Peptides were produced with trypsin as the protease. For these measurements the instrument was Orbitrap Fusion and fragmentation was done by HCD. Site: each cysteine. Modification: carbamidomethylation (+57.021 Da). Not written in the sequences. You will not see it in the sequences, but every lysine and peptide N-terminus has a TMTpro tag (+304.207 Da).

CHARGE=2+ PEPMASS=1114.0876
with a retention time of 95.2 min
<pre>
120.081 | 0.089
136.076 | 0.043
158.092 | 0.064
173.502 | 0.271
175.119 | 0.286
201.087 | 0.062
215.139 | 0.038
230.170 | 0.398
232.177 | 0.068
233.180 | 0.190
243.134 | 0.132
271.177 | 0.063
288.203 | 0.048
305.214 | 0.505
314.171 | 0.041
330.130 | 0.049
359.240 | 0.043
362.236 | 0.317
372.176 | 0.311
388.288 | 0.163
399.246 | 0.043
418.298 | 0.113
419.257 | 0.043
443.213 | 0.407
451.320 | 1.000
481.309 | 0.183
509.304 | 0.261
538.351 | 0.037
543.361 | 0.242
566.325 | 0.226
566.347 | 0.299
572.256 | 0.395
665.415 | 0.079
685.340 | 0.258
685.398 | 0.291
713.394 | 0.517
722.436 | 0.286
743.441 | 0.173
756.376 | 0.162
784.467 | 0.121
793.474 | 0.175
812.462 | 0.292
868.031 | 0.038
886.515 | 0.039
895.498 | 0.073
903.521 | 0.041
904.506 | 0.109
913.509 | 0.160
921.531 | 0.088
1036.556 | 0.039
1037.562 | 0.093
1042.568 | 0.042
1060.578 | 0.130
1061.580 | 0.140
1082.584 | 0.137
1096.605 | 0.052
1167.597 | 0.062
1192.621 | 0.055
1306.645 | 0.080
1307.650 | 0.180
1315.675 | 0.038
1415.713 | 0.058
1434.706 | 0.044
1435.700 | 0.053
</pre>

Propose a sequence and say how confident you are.
  GFGFVTFMDQAGVDK (99%)

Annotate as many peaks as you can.
* 120.081 = Imm-F
* 305.214 = intact tag
* 362.236 = b1
* 451.320 = y1
* 481.309 = a2
* 509.304 = b2
* 566.325 = b3
* 566.347 = y2
* 665.415 = y3
* 685.398 = a4
* 713.394 = b4
* 722.436 = y4
* 784.467 = a5
* 793.474 = y5
* 812.462 = b5
* 895.498 = b6-H2O
* 903.521 = y6-H2O
* 904.506 = y6-NH3
* 913.509 = b6
* 921.531 = y6
* 1036.556 = y7
* 1042.568 = b7-H2O
* 1060.578 = b7
* 1061.580 = b7 M+1
* 1167.597 = y8
* 1306.645 = b9
* 1415.713 = y10
* 1434.706 = b10
* 1435.700 = b10 M+1

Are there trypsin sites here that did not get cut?
No site was missed.

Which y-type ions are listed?
y1, y2, y3, y4, y5, y6, y7, y8 and y10.

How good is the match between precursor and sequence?
Taking 1114.0893 as the calculated m/z, the error equals -1.5 ppm.